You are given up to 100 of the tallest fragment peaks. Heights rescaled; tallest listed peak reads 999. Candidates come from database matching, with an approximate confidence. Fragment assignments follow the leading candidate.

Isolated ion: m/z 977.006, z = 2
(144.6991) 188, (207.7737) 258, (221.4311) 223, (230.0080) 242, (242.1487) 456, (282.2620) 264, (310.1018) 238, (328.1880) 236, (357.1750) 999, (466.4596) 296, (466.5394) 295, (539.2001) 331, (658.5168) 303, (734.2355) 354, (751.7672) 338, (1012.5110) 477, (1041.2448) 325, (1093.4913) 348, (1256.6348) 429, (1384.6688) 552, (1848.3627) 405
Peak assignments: 1012.5110 -> y8, 1256.6348 -> y10, 1384.6688 -> y11, 242.1487 -> b2, 357.1750 -> b3, 328.1880 -> int DVL
Leading candidate: IQDVLQMLLTEYLDMK (prob. 90%)
Mods: none | Calculated monoisotopic mass: 1951.9999 Da | Backbone bonds with an ion: 5 of 15 | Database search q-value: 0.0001 | Source protein: Exocyst complex component 4 (EXOC4, Q96A65) | Species: Homo sapiens

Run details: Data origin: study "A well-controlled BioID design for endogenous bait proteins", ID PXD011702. Biological source: Homo sapiens. Sample conditions: strain: HCT116; material: cells; treatment: doxorubicin and biotin; dose: doxorubicin 1 µM; biotin 50 µM; time: 24 h; medium: McCoy's 5A with dialyzed FBS; extract: streptavidin enrichment of biotinylated proteins. Protease for the digest: trypsin. Acquisition was done on Q Exactive. Processing: isotope clusters collapsed and converted to charge 1; other peaks left as measured.